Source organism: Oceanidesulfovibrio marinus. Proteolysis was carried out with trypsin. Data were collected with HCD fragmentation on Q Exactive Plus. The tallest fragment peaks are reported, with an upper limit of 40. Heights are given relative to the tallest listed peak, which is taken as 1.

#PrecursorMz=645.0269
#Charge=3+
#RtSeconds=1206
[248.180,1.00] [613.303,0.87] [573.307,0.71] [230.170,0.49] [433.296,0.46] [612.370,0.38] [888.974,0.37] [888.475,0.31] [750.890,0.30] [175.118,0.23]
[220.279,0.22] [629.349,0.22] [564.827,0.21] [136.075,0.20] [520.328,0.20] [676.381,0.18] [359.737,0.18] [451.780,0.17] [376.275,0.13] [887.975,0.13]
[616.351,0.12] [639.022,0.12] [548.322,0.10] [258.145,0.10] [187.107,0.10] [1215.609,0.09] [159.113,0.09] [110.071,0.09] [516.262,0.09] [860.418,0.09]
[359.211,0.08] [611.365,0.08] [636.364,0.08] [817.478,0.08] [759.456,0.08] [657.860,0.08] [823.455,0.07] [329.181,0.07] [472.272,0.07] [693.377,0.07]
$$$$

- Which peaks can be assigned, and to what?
  cleaved tag = 230.170, y2 = 433.296, b10^2 = 750.890, b7^2 = 629.349, b6^2 = 564.827, y5 = 676.381, b2^2 = 359.737, b4^2 = 451.780, y1 = 376.275, precursor-H2O^3 = 639.022, y3 = 548.322, y10 = 1215.609, y8^2 = 516.262, b8^2 = 657.860, b9^2 = 693.377

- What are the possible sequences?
  [TMT6plex]-MK[TMT6plex]PSPEEGADGK[TMT6plex] [99%]

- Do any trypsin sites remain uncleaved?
  Zero.

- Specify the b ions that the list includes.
  b2, b4, b6, b7, b8, b9 and b10.

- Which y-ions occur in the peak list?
  y1, y2, y3, y5, y8 and y10.

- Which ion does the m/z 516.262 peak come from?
  Peak m/z 516.262 -> y8^2: the last 8 residues (PEEGADGK), charge 2+.